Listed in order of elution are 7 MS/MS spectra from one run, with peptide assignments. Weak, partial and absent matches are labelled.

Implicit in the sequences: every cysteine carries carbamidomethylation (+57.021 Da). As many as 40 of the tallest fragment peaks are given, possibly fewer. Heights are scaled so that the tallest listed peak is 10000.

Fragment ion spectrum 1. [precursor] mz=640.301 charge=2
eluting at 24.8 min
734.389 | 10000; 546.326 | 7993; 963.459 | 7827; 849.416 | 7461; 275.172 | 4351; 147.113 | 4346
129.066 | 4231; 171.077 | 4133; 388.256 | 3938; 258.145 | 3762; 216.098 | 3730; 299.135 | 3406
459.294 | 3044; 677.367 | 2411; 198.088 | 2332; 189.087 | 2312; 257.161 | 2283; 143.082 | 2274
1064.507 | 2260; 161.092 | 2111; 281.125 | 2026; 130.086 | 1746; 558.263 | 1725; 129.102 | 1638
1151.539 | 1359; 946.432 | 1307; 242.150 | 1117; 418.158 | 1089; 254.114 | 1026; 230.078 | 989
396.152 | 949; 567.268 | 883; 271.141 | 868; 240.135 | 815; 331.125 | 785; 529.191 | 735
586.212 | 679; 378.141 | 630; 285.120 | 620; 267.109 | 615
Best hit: GASTNDGMSALQK (confidence 99%)
Species: Sulfurospirillum multivorans
Order not fixed by the main ion series: G1-A2
Peak assignments:
734.389 | 10000 = y(7); 546.326 | 7993 = y(5); 963.459 | 7827 = y(9); 849.416 | 7461 = y(8); 275.172 | 4351 = y(2); 147.113 | 4346 = y(1)
129.066 | 4231 = b(2); 171.077 | 4133 = internal ST-H2O; 388.256 | 3938 = y(3); 258.145 | 3762 = y(2)-NH3; 216.098 | 3730 = b(3); 299.135 | 3406 = b(4)-H2O
459.294 | 3044 = y(4); 677.367 | 2411 = y(6); 198.088 | 2332 = b(3)-H2O; 189.087 | 2312 = internal ST; 257.161 | 2283 = y(2)-H2O; 143.082 | 2274 = ?
1064.507 | 2260 = y(10); 161.092 | 2111 = internal ST-CO; 281.125 | 2026 = ?; 130.086 | 1746 = y(1)-NH3; 558.263 | 1725 = ?; 129.102 | 1638 = y(1)-H2O
1151.539 | 1359 = y(11); 946.432 | 1307 = y(9)-NH3; 242.150 | 1117 = internal LQ; 418.158 | 1089 = internal STND; 254.114 | 1026 = ?; 230.078 | 989 = internal ND
396.152 | 949 = ?; 567.268 | 883 = y(11)-H2O++; 271.141 | 868 = ?; 240.135 | 815 = ?; 331.125 | 785 = internal TND; 529.191 | 735 = b(6)-NH3
586.212 | 679 = b(7)-NH3; 378.141 | 630 = ?; 285.120 | 620 = ?; 267.109 | 615 = ?

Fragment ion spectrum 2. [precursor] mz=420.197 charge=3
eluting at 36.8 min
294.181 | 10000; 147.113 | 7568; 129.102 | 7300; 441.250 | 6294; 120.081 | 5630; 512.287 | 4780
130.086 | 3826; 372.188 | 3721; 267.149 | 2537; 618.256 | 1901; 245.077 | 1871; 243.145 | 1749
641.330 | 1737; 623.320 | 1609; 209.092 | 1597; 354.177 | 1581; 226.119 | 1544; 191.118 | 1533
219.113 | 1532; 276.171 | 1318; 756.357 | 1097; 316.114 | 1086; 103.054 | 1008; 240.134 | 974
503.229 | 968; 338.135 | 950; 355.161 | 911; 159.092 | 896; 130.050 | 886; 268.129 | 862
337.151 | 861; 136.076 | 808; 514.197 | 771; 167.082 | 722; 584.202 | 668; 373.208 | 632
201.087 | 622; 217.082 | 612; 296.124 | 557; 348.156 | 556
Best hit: NKEMDEAFFK (confidence 99%)
Species: Sulfurospirillum multivorans
Order not fixed by the main ion series: N1-K2
Peak assignments:
294.181 | 10000 = y(2); 147.113 | 7568 = y(1); 129.102 | 7300 = y(1)-H2O; 441.250 | 6294 = y(3); 120.081 | 5630 = Imm-F; 512.287 | 4780 = y(4)
130.086 | 3826 = y(1)-NH3; 372.188 | 3721 = b(3); 267.149 | 2537 = ?; 618.256 | 1901 = b(5); 245.077 | 1871 = internal DE; 243.145 | 1749 = b(2)
641.330 | 1737 = y(5); 623.320 | 1609 = y(5)-H2O; 209.092 | 1597 = ?; 354.177 | 1581 = b(3)-H2O; 226.119 | 1544 = b(2)-NH3; 191.118 | 1533 = internal AF-CO
219.113 | 1532 = internal AF; 276.171 | 1318 = y(2)-H2O; 756.357 | 1097 = y(6); 316.114 | 1086 = internal DEA; 103.054 | 1008 = ?; 240.134 | 974 = ?
503.229 | 968 = b(4); 338.135 | 950 = ?; 355.161 | 911 = b(3)-NH3; 159.092 | 896 = ?; 130.050 | 886 = ?; 268.129 | 862 = ?
337.151 | 861 = ?; 136.076 | 808 = ?; 514.197 | 771 = ?; 167.082 | 722 = ?; 584.202 | 668 = ?; 373.208 | 632 = ?
201.087 | 622 = internal EA; 217.082 | 612 = internal DE-CO; 296.124 | 557 = ?; 348.156 | 556 = internal EAF

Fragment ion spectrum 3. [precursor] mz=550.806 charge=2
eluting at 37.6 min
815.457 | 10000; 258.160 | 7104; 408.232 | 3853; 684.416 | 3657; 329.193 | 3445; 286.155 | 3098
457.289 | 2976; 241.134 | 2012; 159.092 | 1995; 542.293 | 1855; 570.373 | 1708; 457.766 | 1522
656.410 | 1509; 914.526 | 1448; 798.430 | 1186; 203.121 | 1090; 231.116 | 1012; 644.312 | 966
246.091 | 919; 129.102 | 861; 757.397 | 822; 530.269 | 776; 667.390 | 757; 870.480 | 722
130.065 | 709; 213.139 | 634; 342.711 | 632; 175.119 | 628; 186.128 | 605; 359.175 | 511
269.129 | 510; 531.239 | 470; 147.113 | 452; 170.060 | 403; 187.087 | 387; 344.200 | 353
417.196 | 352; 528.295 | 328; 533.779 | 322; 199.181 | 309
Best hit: WVMNIKPGR (confidence 99%)
Species: Sulfurospirillum multivorans
Order not fixed by the main ion series: P7-G8
Peak assignments:
815.457 | 10000 = y(7); 258.160 | 7104 = a(2); 408.232 | 3853 = y(7)++; 684.416 | 3657 = y(6); 329.193 | 3445 = y(3); 286.155 | 3098 = b(2)
457.289 | 2976 = y(4); 241.134 | 2012 = ?; 159.092 | 1995 = Imm-W; 542.293 | 1855 = p-NH3++; 570.373 | 1708 = y(5); 457.766 | 1522 = y(8)++
656.410 | 1509 = ?; 914.526 | 1448 = y(8); 798.430 | 1186 = y(7)-NH3; 203.121 | 1090 = internal VM-CO; 231.116 | 1012 = internal VM; 644.312 | 966 = ?
246.091 | 919 = internal MN; 129.102 | 861 = ?; 757.397 | 822 = ?; 530.269 | 776 = ?; 667.390 | 757 = y(6)-NH3; 870.480 | 722 = ?
130.065 | 709 = ?; 213.139 | 634 = ?; 342.711 | 632 = y(6)++; 175.119 | 628 = y(1); 186.128 | 605 = ?; 359.175 | 511 = internal MNI
269.129 | 510 = ?; 531.239 | 470 = b(4); 147.113 | 452 = ?; 170.060 | 403 = ?; 187.087 | 387 = ?; 344.200 | 353 = ?
417.196 | 352 = b(3); 528.295 | 328 = ?; 533.779 | 322 = ?; 199.181 | 309 = ?

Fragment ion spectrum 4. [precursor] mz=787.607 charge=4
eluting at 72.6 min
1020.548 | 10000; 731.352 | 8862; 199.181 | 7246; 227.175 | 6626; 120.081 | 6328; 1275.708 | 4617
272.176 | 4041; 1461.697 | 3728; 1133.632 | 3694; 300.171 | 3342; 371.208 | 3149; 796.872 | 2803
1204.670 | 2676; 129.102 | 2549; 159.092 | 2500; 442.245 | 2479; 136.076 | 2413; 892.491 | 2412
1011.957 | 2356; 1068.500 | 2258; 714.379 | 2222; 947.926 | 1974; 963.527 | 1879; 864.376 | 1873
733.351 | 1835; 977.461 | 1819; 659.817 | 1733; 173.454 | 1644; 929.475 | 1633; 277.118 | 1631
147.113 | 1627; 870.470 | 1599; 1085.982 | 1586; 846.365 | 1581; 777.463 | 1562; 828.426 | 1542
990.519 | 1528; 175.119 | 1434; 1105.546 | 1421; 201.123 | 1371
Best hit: GHGPAWGNSLFEDNAEFGLGM(ox)HVATETMR (confidence 50%) / GHGPAWGNSLFEDNAEFGLGMHVATETM(ox)R (confidence 10%)
Same sequence; the site is what is uncertain.
Peak assignments for the first candidate:
1020.548 | 10000 = ?; 731.352 | 8862 = ?; 199.181 | 7246 = ?; 227.175 | 6626 = ?; 120.081 | 6328 = Imm-F; 1275.708 | 4617 = ?
272.176 | 4041 = ?; 1461.697 | 3728 = ?; 1133.632 | 3694 = ?; 300.171 | 3342 = ?; 371.208 | 3149 = ?; 796.872 | 2803 = ?
1204.670 | 2676 = ?; 129.102 | 2549 = ?; 159.092 | 2500 = Imm-W; 442.245 | 2479 = ?; 136.076 | 2413 = ?; 892.491 | 2412 = ?
1011.957 | 2356 = ?; 1068.500 | 2258 = ?; 714.379 | 2222 = ?; 947.926 | 1974 = y(17)++; 963.527 | 1879 = ?; 864.376 | 1873 = b(9)
733.351 | 1835 = y(13)++; 977.461 | 1819 = b(10); 659.817 | 1733 = y(12)++; 173.454 | 1644 = ?; 929.475 | 1633 = ?; 277.118 | 1631 = ?
147.113 | 1627 = ?; 870.470 | 1599 = ?; 1085.982 | 1586 = y(19)++; 846.365 | 1581 = b(9)-H2O; 777.463 | 1562 = ?; 828.426 | 1542 = ?
990.519 | 1528 = ?; 175.119 | 1434 = y(1); 1105.546 | 1421 = ?; 201.123 | 1371 = ?

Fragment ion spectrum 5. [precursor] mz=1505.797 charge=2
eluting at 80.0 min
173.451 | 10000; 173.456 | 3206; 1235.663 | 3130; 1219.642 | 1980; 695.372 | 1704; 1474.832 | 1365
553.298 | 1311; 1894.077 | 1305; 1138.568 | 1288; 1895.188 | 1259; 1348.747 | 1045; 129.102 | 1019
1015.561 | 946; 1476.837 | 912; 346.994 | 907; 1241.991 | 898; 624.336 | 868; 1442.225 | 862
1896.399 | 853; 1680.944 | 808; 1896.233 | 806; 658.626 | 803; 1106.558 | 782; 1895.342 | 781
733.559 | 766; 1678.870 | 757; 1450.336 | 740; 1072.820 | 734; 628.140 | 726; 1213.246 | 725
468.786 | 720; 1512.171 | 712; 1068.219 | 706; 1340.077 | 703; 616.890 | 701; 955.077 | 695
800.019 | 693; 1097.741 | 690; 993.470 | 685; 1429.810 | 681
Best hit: MIKESFEGALLLNTDLPQTTLAAGYVSK (confidence 90%)
Species: Sulfurospirillum multivorans
Order not fixed by the main ion series: M1-A9, N13-D15, P17-L21, G24-K28
Peak assignments:
173.451 | 10000 = ?; 173.456 | 3206 = ?; 1235.663 | 3130 = y(12); 1219.642 | 1980 = b(11); 695.372 | 1704 = y(7); 1474.832 | 1365 = ?
553.298 | 1311 = y(5); 1894.077 | 1305 = ?; 1138.568 | 1288 = ?; 1895.188 | 1259 = ?; 1348.747 | 1045 = y(13); 129.102 | 1019 = y(1)-H2O
1015.561 | 946 = ?; 1476.837 | 912 = ?; 346.994 | 907 = ?; 1241.991 | 898 = ?; 624.336 | 868 = y(6); 1442.225 | 862 = ?
1896.399 | 853 = ?; 1680.944 | 808 = ?; 1896.233 | 806 = ?; 658.626 | 803 = ?; 1106.558 | 782 = b(10); 1895.342 | 781 = ?
733.559 | 766 = ?; 1678.870 | 757 = y(16); 1450.336 | 740 = ?; 1072.820 | 734 = ?; 628.140 | 726 = ?; 1213.246 | 725 = ?
468.786 | 720 = ?; 1512.171 | 712 = ?; 1068.219 | 706 = ?; 1340.077 | 703 = ?; 616.890 | 701 = ?; 955.077 | 695 = ?
800.019 | 693 = ?; 1097.741 | 690 = ?; 993.470 | 685 = b(9); 1429.810 | 681 = ?

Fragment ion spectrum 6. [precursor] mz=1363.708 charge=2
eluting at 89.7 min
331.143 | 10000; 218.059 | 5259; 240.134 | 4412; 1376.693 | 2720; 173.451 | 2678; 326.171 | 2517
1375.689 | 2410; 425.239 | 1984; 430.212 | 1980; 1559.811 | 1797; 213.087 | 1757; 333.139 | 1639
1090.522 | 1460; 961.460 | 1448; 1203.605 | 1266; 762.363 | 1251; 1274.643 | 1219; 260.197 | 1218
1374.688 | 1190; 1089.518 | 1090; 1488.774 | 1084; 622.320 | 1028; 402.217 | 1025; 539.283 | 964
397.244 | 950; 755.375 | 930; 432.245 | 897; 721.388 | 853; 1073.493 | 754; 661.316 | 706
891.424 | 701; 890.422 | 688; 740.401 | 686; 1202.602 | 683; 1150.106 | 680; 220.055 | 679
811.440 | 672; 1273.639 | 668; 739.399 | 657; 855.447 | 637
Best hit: GCLVPDIVNTVAITAIQAQTNDGDIK (confidence 99%)
Species: Sulfurospirillum multivorans
Order not fixed by the main ion series: G1-C2, P5-I7, V8-I13, N21-D22, G23-D24, I25-K26
Peak assignments:
331.143 | 10000 = b(3); 218.059 | 5259 = b(2); 240.134 | 4412 = ?; 1376.693 | 2720 = ?; 173.451 | 2678 = ?; 326.171 | 2517 = internal PDI
1375.689 | 2410 = ?; 425.239 | 1984 = internal LVPD; 430.212 | 1980 = b(4); 1559.811 | 1797 = ?; 213.087 | 1757 = internal PD; 333.139 | 1639 = ?
1090.522 | 1460 = y(10) isotope; 961.460 | 1448 = y(9); 1203.605 | 1266 = ?; 762.363 | 1251 = y(7); 1274.643 | 1219 = ?; 260.197 | 1218 = y(2)
1374.688 | 1190 = y(13); 1089.518 | 1090 = y(10); 1488.774 | 1084 = ?; 622.320 | 1028 = ?; 402.217 | 1025 = a(4); 539.283 | 964 = internal PDIVN
397.244 | 950 = ?; 755.375 | 930 = b(7); 432.245 | 897 = y(4); 721.388 | 853 = ?; 1073.493 | 754 = ?; 661.316 | 706 = y(6)
891.424 | 701 = y(8) isotope; 890.422 | 688 = y(8); 740.401 | 686 = ?; 1202.602 | 683 = y(11); 1150.106 | 680 = ?; 220.055 | 679 = ?
811.440 | 672 = ?; 1273.639 | 668 = y(12); 739.399 | 657 = ?; 855.447 | 637 = ?

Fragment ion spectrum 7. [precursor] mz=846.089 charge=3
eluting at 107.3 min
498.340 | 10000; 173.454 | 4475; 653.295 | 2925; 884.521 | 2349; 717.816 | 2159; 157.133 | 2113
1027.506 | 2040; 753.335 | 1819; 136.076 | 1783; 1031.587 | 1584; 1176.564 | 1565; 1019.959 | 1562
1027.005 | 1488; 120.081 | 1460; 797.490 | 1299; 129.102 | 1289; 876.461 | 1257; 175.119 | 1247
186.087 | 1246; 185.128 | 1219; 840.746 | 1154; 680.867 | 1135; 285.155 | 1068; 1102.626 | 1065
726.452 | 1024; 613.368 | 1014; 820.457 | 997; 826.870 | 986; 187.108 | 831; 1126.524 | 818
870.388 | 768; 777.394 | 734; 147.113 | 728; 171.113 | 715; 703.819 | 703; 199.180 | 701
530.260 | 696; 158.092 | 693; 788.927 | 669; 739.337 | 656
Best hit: YFMEKEIYEQSLVVAETLMGR (confidence 60%)
Peak assignments:
498.340 | 10000 = ?; 173.454 | 4475 = ?; 653.295 | 2925 = ?; 884.521 | 2349 = ?; 717.816 | 2159 = ?; 157.133 | 2113 = ?
1027.506 | 2040 = ?; 753.335 | 1819 = ?; 136.076 | 1783 = Imm-Y; 1031.587 | 1584 = ?; 1176.564 | 1565 = ?; 1019.959 | 1562 = ?
1027.005 | 1488 = ?; 120.081 | 1460 = Imm-F; 797.490 | 1299 = ?; 129.102 | 1289 = ?; 876.461 | 1257 = y(8); 175.119 | 1247 = y(1)
186.087 | 1246 = ?; 185.128 | 1219 = ?; 840.746 | 1154 = ?; 680.867 | 1135 = ?; 285.155 | 1068 = ?; 1102.626 | 1065 = ?
726.452 | 1024 = ?; 613.368 | 1014 = ?; 820.457 | 997 = ?; 826.870 | 986 = ?; 187.108 | 831 = ?; 1126.524 | 818 = ?
870.388 | 768 = ?; 777.394 | 734 = y(7); 147.113 | 728 = ?; 171.113 | 715 = ?; 703.819 | 703 = ?; 199.180 | 701 = ?
530.260 | 696 = ?; 158.092 | 693 = y(1)-NH3; 788.927 | 669 = ?; 739.337 | 656 = ?

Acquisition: Organisms in this study: Sulfurospirillum multivorans and Sulfurospirillum cavolei NBRC 109482. Proteomics of Sulfurospirillum multivorans and Sulfurospirillum cavolei to study fermentative hydrogen production. Cells were grown on pyruvate alone (fermentation) or pyruvate with fumarate as electron acceptor (respiration), and their proteomes were compared to identify the hydrogenase and enzymes involved in fermentation. Sample conditions: material: cells; extract: crude extract, short SDS gel cleanup. Proteins were subjected to digestion with trypsin. Acquisition: HCD on Orbitrap Fusion.